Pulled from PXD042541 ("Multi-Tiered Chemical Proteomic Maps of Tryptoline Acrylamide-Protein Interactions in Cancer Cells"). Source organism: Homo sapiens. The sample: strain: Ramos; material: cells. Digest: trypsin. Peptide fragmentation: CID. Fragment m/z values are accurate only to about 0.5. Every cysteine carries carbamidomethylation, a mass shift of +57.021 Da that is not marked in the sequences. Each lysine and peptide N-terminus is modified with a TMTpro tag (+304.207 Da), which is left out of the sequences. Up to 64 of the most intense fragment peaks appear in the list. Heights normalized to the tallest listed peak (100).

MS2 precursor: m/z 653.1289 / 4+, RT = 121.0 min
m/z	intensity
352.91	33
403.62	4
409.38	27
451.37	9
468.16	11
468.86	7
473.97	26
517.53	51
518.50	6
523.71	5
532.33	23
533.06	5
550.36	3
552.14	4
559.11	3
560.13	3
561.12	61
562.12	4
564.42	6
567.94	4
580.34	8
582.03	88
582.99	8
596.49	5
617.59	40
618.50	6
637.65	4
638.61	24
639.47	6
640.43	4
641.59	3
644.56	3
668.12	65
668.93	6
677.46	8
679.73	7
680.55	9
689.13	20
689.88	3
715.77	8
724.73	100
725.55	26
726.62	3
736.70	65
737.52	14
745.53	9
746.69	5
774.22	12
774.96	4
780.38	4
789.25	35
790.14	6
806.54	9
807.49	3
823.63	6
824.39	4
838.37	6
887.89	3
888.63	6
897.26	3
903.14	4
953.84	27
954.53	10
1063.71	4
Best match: MQLEEQVLTISSEIPKR
Reliability: 0.99
Modifications: only the fixed ones; Error: +4.2 ppm; Cleavages seen: 12 of 16; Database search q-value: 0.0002; Stretches of unproven order: M1-Q2, E5-Q6, P15-R17
Annotation:
* 352.91 = y3++
* 409.38 = y4++
* 473.97 = y5++
* 517.53 = y6++
* 532.33 = b6++
* 561.12 = y7++
* 564.42 = b2
* 582.03 = b7++
* 617.59 = y8++
* 638.61 = b8++
* 668.12 = y9++
* 677.46 = b3
* 689.13 = b9++
* 724.73 = y10++
* 736.70 = b10-H2O++
* 745.53 = b10++
* 774.22 = y11++
* 789.25 = b11++
* 806.54 = b4
* 807.49 = b4 M+1
* 953.84 = b14++
* 1063.71 = b6